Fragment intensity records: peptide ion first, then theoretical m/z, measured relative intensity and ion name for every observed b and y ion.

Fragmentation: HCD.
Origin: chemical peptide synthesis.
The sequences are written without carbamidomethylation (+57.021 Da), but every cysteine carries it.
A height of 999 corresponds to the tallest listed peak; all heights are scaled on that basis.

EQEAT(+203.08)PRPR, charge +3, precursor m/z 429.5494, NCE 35
525.326 [260] = y4
272.172 [999] = y2
263.166 [569] = y4^2
258.108 [140] = b2
175.119 [549] = y1

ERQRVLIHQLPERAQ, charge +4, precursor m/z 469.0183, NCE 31
841.453 [20] = y7
713.394 [100] = y6
637.378 [40] = b10^2
600.310 [999] = y5
580.836 [410] = b9^2
576.332 [20] = b14^3
516.807 [849] = b8^2
503.257 [40] = y4
448.277 [140] = b7^2
425.254 [30] = b10^3
391.735 [30] = b6^2
387.560 [340] = b9^3
374.215 [30] = y3
357.201 [30] = y6^2
344.874 [50] = b8^3
300.659 [190] = y5^2
285.659 [10] = b4^2
147.076 [60] = y1

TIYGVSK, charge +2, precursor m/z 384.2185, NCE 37
553.298 [290] = y5
390.235 [300] = y4
333.213 [120] = y3
277.153 [30] = y5^2
234.145 [999] = y2
215.139 [90] = b2
147.113 [300] = y1

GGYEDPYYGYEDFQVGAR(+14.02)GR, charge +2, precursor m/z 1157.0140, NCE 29
1409.517 [20] = b12
1019.538 [10] = y9
953.940 [20] = y16^2
945.362 [20] = b8
904.511 [100] = y8
896.426 [999] = y15^2
782.299 [10] = b7
684.836 [10] = y12^2

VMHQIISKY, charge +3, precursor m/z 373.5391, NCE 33
888.494 [80] = y7
751.435 [184] = y6
609.318 [218] = b5
496.234 [678] = b4
444.751 [390] = y7^2
397.208 [896] = y3
368.175 [781] = b3
310.176 [999] = y2
248.620 [115] = b4^2
231.116 [46] = b2
199.108 [69] = y3^2
182.081 [643] = y1

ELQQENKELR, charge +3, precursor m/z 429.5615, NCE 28
916.485 [37] = y7
788.426 [222] = y6
659.383 [259] = y5
579.317 [185] = y9^2
545.341 [185] = y4
522.775 [703] = y8^2
458.746 [999] = y7^2
417.246 [555] = y3
394.717 [370] = y6^2
330.195 [555] = y5^2
288.203 [925] = y2
273.174 [148] = y4^2
175.119 [259] = y1

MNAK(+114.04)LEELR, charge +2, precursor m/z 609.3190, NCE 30
1086.590 [160] = y8
972.547 [609] = y7
901.510 [420] = y6
801.392 [40] = b6
672.350 [40] = b5
659.372 [999] = y5
559.266 [60] = b4
546.288 [460] = y4
543.799 [160] = y8^2
486.777 [300] = y7^2
417.246 [270] = y3
317.128 [150] = b3
288.203 [290] = y2
246.091 [350] = b2
175.119 [180] = y1

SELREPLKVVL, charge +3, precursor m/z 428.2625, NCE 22
953.541 [10] = b8
825.446 [40] = b7
668.471 [50] = y6
615.310 [80] = b5
598.374 [130] = y10^2
576.343 [390] = b10^2
571.418 [30] = y5
533.853 [999] = y9^2
526.809 [260] = b9^2
486.267 [20] = b4
477.311 [60] = y8^2
458.334 [40] = y4
356.685 [10] = b6^2
334.739 [60] = y6^2
308.158 [50] = b5^2
243.637 [10] = b4^2
231.170 [40] = y2
217.082 [220] = b2
132.102 [150] = y1

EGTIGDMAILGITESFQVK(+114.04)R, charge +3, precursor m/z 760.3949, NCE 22
1108.575 [40] = y8
1007.527 [50] = y7
996.533 [130] = y17^2
939.991 [999] = y16^2
911.480 [220] = y15^2
853.967 [120] = y14^2
788.446 [150] = y13^2
752.928 [90] = y12^2
696.386 [70] = y11^2
639.844 [70] = y10^2
554.791 [30] = y8^2
401.203 [40] = b4
288.119 [70] = b3
187.071 [20] = b2
175.119 [40] = y1

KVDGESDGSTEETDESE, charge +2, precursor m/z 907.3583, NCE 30
1450.582 [60] = b14
1285.455 [30] = y12
1234.507 [879] = b12
1105.464 [999] = b11
1083.396 [20] = y10
976.422 [609] = b10
939.343 [50] = y8
875.374 [699] = b9
838.295 [60] = y7
833.832 [30] = b16^2
788.342 [260] = b8
731.321 [839] = b7
725.794 [80] = b14^2
709.252 [100] = y6
617.757 [250] = b12^2
616.294 [360] = b6
580.210 [80] = y5
553.236 [160] = b11^2
529.262 [669] = b5
400.219 [50] = b4
343.198 [300] = b3
235.092 [40] = y2
228.171 [160] = b2
148.060 [50] = y1

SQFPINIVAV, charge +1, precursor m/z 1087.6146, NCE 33
970.536 [20] = b9
899.499 [60] = b8
872.524 [40] = y8
800.430 [420] = b7
725.456 [90] = y7
687.346 [210] = b6
573.303 [160] = b5
460.219 [210] = b4
363.166 [529] = b3
288.192 [40] = y3
216.098 [999] = b2
189.123 [30] = y2

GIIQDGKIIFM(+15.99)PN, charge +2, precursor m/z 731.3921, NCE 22
1232.671 [320] = b11
1178.587 [40] = y10
1085.635 [60] = b10
1050.529 [50] = y9
938.567 [90] = b9
935.502 [30] = y8
825.483 [40] = b8
750.385 [10] = y6
712.399 [10] = b7
646.339 [80] = y11^2
637.301 [30] = y5
616.839 [60] = b11^2
589.797 [50] = y10^2
543.321 [10] = b10^2
527.282 [20] = b5
524.217 [70] = y4
412.255 [20] = b4
377.149 [130] = y3
284.197 [60] = b3
230.114 [999] = y2
171.113 [20] = b2

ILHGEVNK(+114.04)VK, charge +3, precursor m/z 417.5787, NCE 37
887.495 [220] = y7
830.473 [400] = y6
763.410 [90] = b7
701.430 [90] = y5
649.367 [240] = b6
602.362 [440] = y4
550.298 [779] = b5
512.780 [80] = y8^2
488.319 [609] = y3
421.256 [300] = b4
364.234 [689] = b3
325.187 [60] = b6^2
275.653 [70] = b5^2
246.181 [889] = y2
227.175 [100] = b2
182.621 [50] = b3^2
147.113 [999] = y1